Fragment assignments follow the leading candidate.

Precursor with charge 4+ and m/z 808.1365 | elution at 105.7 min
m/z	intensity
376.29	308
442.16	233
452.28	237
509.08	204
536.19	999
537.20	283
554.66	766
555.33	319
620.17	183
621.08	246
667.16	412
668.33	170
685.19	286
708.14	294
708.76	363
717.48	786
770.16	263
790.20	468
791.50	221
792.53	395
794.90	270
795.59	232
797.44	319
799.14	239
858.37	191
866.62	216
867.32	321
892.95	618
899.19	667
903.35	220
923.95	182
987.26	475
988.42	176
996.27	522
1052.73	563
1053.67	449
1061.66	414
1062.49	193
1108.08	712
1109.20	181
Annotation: 376.29 -> y(1); 536.19 -> y(2); 667.16 -> y(3); 554.66 -> y(7)(2+); 620.17 -> y(8)(2+); 685.19 -> y(9)(2+); 899.19 -> y(12)(2+); 790.20 -> b(5); 903.35 -> b(6); 452.28 -> b(6)(2+); 717.48 -> b(11)(2+); 867.32 -> b(13)(2+); 996.27 -> b(15)(2+); 1061.66 -> b(16)(2+); 537.20 -> y(2) 13C; 668.33 -> y(3) 13C
Peptide call: (+229.16)-GDPQYLLDSNTWIEEMPSEQMC(+57.02)K(+229.16)
Estimated confidence: near certain, 99%
Error: -0.4 ppm | Bond coverage: 10 of 22

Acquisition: Organism of origin: Mus musculus. The sample: material: liver; strain: Collaborative Cross inbred strains (mixed); mixed: 10 Collaborative Cross mice of both sexes plus pooled reference channel. The enzyme used for digestion was trypsin. The mass spectrometer used was Orbitrap Fusion Lumos, with CID as the fragmentation method. Expect fragment mass errors of up to 0.5 m/z.